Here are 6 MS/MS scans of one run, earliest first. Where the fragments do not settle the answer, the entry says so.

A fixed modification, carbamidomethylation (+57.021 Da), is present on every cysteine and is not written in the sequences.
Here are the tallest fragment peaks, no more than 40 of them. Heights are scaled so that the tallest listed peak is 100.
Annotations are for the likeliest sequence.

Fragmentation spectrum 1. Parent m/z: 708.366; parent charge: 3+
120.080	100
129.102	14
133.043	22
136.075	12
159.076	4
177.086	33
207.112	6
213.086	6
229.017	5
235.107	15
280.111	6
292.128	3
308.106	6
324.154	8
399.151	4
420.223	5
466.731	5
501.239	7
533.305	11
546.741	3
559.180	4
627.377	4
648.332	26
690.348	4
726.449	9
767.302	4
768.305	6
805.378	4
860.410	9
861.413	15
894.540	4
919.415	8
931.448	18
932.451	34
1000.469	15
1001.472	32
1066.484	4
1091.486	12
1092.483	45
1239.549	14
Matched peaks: y6+ = 690.348, y7+ = 805.378, y8+ = 919.415, y9+ = 1066.484, b6+ = 627.377, b7+ = 726.449, b9+ = 894.540, y17-NH3++ = 932.451, immonium F = 120.080, immonium Y = 136.075
Best candidate: KNAVITVPAYFNDSQRQAT
Confidence: 90%
Modified residues: none
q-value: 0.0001
Organism: Homo sapiens
Likely interfering peptide: KYQIDPDACFSA, 2+, precursor 707.82. Ions: y2+ = 177.086, y3+ = 324.154, b3+ = 420.223, b4+ = 533.305, b5+ = 648.332, y7+ = 767.302, b7+ = 860.410, b8+ = 931.448

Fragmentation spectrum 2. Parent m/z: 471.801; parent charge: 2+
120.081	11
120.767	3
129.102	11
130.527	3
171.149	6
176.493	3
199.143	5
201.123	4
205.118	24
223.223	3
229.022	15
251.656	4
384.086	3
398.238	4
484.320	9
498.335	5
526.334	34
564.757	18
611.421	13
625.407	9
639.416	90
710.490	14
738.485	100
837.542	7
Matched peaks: y2+ = 205.118, b6+ = 526.334, b7+ = 639.416, b8+ = 738.485, a6+ = 498.335, a7+ = 611.421, a8+ = 710.490, int VV-CO = 171.149, int VV = 199.143
Best candidate: KGLGGLIVVS
Confidence: 90%
Modified residues: none
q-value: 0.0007
Organism: Homo sapiens

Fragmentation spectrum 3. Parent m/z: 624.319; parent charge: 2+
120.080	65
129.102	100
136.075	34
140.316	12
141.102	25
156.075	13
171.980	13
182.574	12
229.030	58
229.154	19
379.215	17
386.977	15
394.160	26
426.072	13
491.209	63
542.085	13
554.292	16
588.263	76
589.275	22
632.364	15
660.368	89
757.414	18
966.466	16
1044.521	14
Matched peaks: y3+ = 394.160, y4+ = 491.209, y5+ = 588.263, b6+ = 660.368, b7+ = 757.414, b7++ = 379.215, immonium F = 120.080, immonium Y = 136.075
Best candidate: KVFDGIPPPYD
Confidence: 90%
Modified residues: none
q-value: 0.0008

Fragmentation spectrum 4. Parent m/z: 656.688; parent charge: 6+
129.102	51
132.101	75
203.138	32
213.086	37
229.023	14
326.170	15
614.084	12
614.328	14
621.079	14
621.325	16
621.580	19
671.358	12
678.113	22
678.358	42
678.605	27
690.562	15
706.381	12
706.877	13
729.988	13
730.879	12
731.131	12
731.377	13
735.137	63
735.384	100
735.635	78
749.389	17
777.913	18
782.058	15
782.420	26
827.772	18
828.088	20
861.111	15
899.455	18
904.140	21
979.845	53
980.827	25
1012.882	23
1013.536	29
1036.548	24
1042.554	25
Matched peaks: y1+ = 132.101, y2+ = 203.138, b17+++ = 706.381, b20+++ = 827.772, b24+++ = 979.845, b25+++ = 1012.882, b26+++ = 1036.548, int PDL = 326.170
Best candidate: KIHEEEVRELQEQLARQQVHVELDVAKPDLTAAL
Confidence: 60%

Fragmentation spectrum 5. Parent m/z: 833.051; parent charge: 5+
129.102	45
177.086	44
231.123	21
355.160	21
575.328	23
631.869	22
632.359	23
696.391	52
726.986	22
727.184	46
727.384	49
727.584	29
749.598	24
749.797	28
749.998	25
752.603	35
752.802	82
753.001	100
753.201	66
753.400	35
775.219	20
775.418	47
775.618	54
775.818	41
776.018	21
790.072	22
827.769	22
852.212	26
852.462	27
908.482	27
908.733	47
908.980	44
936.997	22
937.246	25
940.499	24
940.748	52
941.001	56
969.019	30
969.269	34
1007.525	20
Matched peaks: y2+ = 177.086, b10++ = 575.328, b11++ = 631.869, b12++ = 696.391, b24+++ = 908.482
Best candidate: KHVPRAVFVDLEPTVIDEVRTGTYRQLFHPEQLITG
Confidence: 60%

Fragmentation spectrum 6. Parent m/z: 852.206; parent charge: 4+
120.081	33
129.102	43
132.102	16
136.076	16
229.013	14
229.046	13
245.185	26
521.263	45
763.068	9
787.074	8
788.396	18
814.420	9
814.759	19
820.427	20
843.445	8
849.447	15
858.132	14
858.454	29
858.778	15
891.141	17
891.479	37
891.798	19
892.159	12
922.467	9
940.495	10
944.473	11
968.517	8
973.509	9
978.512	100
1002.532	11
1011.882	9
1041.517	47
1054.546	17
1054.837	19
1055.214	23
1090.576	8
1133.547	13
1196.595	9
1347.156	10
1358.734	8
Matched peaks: y1+ = 132.102, y2+ = 245.185, b15++ = 788.396, b19++ = 978.512, b22+++ = 763.068, b24+++ = 820.427, b26+++ = 891.141, b30+++ = 1054.546, immonium F = 120.081, immonium Y = 136.076, b26+++ M+1 = 891.479
Best candidate: KLTISPDYAYGATGHPGIIPPHATLVFDVELL
Confidence: 90%
Modified residues: none
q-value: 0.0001

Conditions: Species sampled: Homo sapiens. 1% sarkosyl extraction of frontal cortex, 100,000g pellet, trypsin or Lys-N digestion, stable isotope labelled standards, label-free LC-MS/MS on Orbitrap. Sample conditions: material: frontal cortex; clinical group: Alzheimer's disease. Protease used: Lys-N. The instrument in this experiment was Orbitrap Eclipse; ions were fragmented by HCD.